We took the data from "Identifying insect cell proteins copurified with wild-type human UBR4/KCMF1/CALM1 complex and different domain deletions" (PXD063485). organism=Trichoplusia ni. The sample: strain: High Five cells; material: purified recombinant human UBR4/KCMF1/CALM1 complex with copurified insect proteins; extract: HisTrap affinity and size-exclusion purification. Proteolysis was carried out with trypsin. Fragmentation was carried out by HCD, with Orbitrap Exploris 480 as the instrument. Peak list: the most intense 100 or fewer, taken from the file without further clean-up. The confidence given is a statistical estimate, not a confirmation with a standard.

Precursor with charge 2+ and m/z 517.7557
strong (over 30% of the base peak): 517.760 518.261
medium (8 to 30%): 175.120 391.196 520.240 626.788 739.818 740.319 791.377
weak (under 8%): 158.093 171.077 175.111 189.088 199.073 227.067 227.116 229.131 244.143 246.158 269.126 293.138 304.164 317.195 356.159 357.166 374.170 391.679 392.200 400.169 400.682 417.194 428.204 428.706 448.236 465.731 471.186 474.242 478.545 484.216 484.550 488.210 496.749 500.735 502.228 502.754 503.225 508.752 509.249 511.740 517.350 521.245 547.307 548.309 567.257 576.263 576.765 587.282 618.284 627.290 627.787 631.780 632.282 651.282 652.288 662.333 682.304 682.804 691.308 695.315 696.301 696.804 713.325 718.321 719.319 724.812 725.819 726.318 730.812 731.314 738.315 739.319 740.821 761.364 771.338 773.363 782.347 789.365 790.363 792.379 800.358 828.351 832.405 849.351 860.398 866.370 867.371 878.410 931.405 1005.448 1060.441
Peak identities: y1+ = 175.120, y2+ = 246.158, y3+ = 317.195, y4+ = 448.236, y5+ = 547.307, y6+ = 662.333, y7+ = 791.377, y8++ = 474.242, b2+ = 244.143, b4+ = 488.210, b5+ = 587.282, b6+ = 718.321, b7+ = 789.365, b8+ = 860.398, y1-NH3+ = 158.093, y2-NH3+ = 229.131, y7-H2O+ = 773.363, y8-NH3++ = 465.731, b2-NH3+ = 227.116, b3-NH3+ = 356.159, b4-NH3+ = 471.186, a7+ = 761.364, a8+ = 832.405, p-H2O++ = 508.752, p-NH3++ = 509.249, p++ = 517.760, p++ 13C = 518.261, y5+ 13C = 548.309, b6+ 13C = 719.319, b7+ 13C = 790.363, y7+ 13C = 792.379
Likeliest peptide: SREDVMAAR
How sure: near certain, 99%
Not ruled out: none in contention
Mods: none
Intensity explained: 51%
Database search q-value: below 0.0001
Observed mass: 1033.497 Da